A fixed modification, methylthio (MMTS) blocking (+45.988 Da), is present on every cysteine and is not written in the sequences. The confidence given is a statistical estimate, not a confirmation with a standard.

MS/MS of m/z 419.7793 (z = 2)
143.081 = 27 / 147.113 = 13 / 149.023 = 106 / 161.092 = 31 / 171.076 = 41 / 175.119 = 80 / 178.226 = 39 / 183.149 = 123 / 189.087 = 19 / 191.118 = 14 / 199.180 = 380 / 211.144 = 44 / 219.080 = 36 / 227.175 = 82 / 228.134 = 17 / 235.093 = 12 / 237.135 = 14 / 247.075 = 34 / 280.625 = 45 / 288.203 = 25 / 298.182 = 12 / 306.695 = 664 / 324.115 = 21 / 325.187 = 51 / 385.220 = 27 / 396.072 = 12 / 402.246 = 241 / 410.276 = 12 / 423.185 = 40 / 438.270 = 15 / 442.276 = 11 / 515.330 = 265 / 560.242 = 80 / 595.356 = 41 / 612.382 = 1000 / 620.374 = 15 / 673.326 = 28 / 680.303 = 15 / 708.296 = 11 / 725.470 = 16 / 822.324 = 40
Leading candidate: LLPLNIR
Estimated probability: 99%
Next best: none close
Monoisotopic mass: 837.5436 Da
Explained intensity: 81%
Bond coverage: 6 of 6
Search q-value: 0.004
Source protein: E3 ubiquitin-protein ligase RBBP6 (Rbbp6, P97868)
Residues: 866-872
Organism: Mus musculus
Precursor neutral mass: 837.544 Da
Order taken from the database: none
Ion assignments: y1 = 175.12; int LP-CO = 183.15; a2 = 199.18; int LP = 211.14; b2 = 227.18; int LN = 228.13; y2 = 288.20; y5-NH3^2 = 298.18; y5^2 = 306.70; int PLN = 325.19; y3-NH3 = 385.22; y3 = 402.25; int LPLN = 438.27; y4 = 515.33; y5-NH3 = 595.36; y5 = 612.38; y6 = 725.47

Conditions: Source organism: Mus musculus. Sample conditions: strain: TSGFP trophoblast stem cell line; material: trophoblast stem cells; genotype: Tbl1x-3xFlag overexpression; treatment: PD0325901; dose: 3 µM; extract: anti-FLAG co-immunoprecipitation of nuclear extract, on-bead digest; method: Orbitrap Fusion Lumos. The digest was prepared with trypsin. Fragmentation used: HCD.